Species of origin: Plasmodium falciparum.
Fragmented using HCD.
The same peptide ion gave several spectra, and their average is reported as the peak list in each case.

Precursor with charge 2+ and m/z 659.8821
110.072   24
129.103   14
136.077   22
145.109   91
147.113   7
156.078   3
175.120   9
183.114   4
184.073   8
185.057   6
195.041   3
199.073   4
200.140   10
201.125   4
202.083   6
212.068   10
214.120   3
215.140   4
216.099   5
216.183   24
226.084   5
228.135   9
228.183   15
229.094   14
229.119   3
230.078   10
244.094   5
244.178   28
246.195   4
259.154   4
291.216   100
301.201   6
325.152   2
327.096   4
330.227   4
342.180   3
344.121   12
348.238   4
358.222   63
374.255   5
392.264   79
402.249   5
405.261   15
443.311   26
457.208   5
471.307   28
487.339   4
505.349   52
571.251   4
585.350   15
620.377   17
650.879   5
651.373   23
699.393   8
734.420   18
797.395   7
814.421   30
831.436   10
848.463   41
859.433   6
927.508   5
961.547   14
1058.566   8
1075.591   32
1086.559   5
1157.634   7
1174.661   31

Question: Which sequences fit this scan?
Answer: (+144.10)-VNINNDITK(+144.10) [near certain]

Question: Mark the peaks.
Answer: y1 291.22, tag ion 145.11, y2 392.26, b2 358.22, y3 505.35, y6 848.46, y8 1075.59, b6 814.42, b1 244.18, b3 471.31, a3 443.31, a1 216.18, parent-NH3(2+) 651.37, y5 734.42, y4 620.38, b4 585.35, y7 961.55, internal NN 229.09, internal NND 344.12, internal NI-CO 200.14, y6-NH3 831.44, internal ND 230.08, internal NI 228.14, y8-NH3 1058.57, b5 699.39, b6-NH3 797.40, internal ND-CO 202.08, b7 927.51, parent-H2O(2+) 650.88, internal INND 457.21, y2-H2O 374.26, internal DI-CO 201.13, a2 330.23, y3-H2O 487.34, internal IT 215.14, internal NIN 342.18, internal DI 229.12

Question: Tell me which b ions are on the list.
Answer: b1, b2, b3, b4, b5, b6 and b7.